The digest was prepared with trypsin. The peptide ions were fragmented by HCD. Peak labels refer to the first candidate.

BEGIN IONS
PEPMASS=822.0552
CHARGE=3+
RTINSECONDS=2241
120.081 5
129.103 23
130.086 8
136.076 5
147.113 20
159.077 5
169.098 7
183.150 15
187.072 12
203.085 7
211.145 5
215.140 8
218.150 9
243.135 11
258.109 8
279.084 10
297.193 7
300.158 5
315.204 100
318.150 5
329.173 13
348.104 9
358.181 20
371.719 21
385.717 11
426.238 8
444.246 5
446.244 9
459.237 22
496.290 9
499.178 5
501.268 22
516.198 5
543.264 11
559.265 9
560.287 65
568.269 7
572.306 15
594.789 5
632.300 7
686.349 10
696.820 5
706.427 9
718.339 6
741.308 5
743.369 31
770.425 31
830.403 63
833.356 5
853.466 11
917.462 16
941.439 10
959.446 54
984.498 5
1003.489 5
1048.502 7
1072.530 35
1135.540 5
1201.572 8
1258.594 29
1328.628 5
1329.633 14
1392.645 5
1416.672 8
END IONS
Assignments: 147.113 -> y1+ +K | 218.150 -> y2+ +A | 315.204 -> y3+ +P | 444.246 -> y4+ +E | 501.268 -> y5+ +G | 572.306 -> y6+ +A | 686.349 -> y7+ +N | 743.369 -> y8+ +G | 830.403 -> y9+ +S | 959.446 -> y10+ +E | 1072.530 -> y11+ +L | 1201.572 -> y12+ +E | 1258.594 -> y13+ +G | 1329.633 -> y14+ +A | 1416.672 -> y15+ +S | 446.244 -> b4+ | 560.287 -> b5+ +N | 329.173 -> b6++ +P | 770.425 -> b7+ +I | 385.717 -> b7++ | 917.462 -> b8+ +M(+15.99) | 459.237 -> b8++ | 1048.502 -> b9+ +M | 1135.540 -> b10+ +S | 568.269 -> b10++ | 632.300 -> b12++ +AG | 1392.645 -> b13+ +E | 696.820 -> b13++ | 129.103 -> y1-H2O+ | 130.086 -> y1-NH3+ | 297.193 -> y3-H2O+ | 426.238 -> y4-H2O+ | 941.439 -> y10-H2O+ | 496.290 -> b5-CH4SO+ | 543.264 -> b5-NH3+ | 706.427 -> b7-CH4SO+ | 853.466 -> b8-CH4SO+ | 984.498 -> b9-CH4SO+ | 559.265 -> b10-H2O++ | 594.789 -> b11-H2O++ | 159.077 -> int(SA) | 169.098 -> int(PA) | 183.150 -> int(PI-CO) | 187.072 -> int(GE) | 211.145 -> int(PI) | 215.140 -> int(EL-CO) | 243.135 -> int(EL) | 258.109 -> int(AGE) | 279.084 -> int(M(+15.99)M) | 300.158 -> int(GEL) | 318.150 -> int(M(+15.99)GI) | 358.181 -> int(PIM(+15.99))
Interpretation: KM(+15.99)GINPIM(+15.99)MSAGELESGNAGEPAK
Reliability: secure, 98%
Calculated monoisotopic mass: 2463.1444 Da; Precursor error: -0.2 ppm; Intensity explained: 91%; Backbone bonds with an ion: 20 of 23; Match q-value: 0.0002; Precursor neutral mass: 2463.144 Da; Residues whose order the peaks leave open: K1-I4